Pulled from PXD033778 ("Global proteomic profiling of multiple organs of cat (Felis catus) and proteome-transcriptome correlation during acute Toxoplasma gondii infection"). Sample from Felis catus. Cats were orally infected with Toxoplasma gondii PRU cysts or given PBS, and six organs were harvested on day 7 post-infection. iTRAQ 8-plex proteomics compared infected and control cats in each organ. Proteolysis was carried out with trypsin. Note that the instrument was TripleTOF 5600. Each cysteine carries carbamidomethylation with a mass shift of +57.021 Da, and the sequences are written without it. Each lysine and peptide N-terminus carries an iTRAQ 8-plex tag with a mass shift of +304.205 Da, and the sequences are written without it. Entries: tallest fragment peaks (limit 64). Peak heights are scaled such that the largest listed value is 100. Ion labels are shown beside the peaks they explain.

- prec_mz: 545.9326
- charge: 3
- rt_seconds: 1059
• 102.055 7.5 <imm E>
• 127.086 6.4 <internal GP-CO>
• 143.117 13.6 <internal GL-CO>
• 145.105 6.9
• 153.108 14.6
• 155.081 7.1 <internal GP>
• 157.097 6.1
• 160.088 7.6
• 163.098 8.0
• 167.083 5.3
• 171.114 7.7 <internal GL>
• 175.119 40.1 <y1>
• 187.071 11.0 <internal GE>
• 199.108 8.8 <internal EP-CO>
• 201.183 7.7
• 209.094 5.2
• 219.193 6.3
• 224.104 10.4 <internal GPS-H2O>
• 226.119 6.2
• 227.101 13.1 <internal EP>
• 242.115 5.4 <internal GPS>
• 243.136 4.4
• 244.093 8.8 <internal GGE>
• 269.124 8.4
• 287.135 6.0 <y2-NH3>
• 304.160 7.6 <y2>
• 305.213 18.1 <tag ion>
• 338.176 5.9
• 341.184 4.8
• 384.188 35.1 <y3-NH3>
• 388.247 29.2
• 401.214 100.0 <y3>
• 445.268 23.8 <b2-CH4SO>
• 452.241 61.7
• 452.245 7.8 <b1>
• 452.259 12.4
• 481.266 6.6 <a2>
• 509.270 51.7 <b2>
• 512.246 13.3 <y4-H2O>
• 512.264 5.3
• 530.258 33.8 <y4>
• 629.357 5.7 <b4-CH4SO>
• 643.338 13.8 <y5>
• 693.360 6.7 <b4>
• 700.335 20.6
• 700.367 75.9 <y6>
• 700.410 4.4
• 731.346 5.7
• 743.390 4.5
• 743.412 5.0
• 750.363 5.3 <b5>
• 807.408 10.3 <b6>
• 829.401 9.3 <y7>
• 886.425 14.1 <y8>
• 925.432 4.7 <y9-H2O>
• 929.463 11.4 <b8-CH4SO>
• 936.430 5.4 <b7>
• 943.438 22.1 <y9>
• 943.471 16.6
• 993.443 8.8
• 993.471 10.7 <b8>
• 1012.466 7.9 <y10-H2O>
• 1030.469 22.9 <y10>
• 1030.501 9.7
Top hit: M(ox)GPSGGEGLEPER (99%)
Modified residues: oxidation on M1; Molecular formula: C60[13C]7H110N19[15N]O25S; Theoretical neutral mass: 1634.7877 Da; Mass error: -7.2 ppm; Matched intensity: 70%; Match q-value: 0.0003; Protein match: LIM and SH3 domain protein 1 (LASP1, A0ABI8AEU2); Location: 131-143; Organism: Felis catus; Observed mass: 1634.776 Da; Residues whose order the peaks leave open: none